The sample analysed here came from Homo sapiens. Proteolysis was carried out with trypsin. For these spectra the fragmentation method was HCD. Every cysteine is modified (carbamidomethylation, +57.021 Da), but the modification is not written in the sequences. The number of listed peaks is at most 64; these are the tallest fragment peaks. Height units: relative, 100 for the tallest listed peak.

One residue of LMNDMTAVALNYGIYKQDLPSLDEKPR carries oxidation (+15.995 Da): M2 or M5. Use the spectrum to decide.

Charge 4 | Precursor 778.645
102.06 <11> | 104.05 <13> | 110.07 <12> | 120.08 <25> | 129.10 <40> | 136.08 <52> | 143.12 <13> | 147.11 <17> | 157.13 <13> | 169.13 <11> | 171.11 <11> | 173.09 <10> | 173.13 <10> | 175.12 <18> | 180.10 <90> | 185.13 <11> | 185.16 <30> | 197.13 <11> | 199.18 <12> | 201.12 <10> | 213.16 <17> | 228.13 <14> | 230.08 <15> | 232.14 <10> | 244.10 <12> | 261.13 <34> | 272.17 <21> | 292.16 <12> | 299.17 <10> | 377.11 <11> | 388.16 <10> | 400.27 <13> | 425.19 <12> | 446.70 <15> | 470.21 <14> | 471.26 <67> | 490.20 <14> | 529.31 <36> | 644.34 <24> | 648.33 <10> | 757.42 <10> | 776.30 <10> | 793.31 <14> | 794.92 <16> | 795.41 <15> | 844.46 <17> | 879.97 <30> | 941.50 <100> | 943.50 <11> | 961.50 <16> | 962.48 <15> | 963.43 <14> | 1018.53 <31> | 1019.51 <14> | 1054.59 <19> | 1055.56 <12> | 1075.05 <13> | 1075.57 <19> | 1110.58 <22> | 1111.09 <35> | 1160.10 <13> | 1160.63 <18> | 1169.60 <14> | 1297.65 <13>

The peptide is LM(+15.99)NDMTAVALNYGIYKQDLPSLDEKPR; the site is M2. The ion evidence from b2 at 261.13 and b4 at 490.20 matches a modified M2 and not a modification on M5.

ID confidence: very high, 99%
Identified fragments: 175.12 (y1), 272.17 (y2), 400.27 (y3), 529.31 (y4), 644.34 (y5), 757.42 (y6), 844.46 (y7), 941.50 (y8), 471.26 (y8^2), 1054.59 (y9), 1169.60 (y10), 1297.65 (y11), 794.92 (y13^2), 879.97 (y15^2), 961.50 (y16^2), 1018.53 (y17^2), 1075.05 (y18^2), 1110.58 (y19^2), 1160.10 (y20^2), 261.13 (b2), 490.20 (b4), 793.31 (b7), 963.43 (b9), 197.13 (b2-CH4SO), 776.30 (b7-NH3), 143.12 (AV-CO internal), 157.13 (AL-CO internal), 171.11 (AV internal), 173.09 (TA internal), 173.13 (SL-CO internal), 185.13 (AL internal), 201.12 (SL internal), 228.13 (LN internal), 230.08 (ND internal), 292.16 (YK internal), 299.17 (ALN internal), 377.11 (M(+15.99)ND internal), 102.06 (immonium E), 104.05 (immonium M), 136.08 (immonium Y)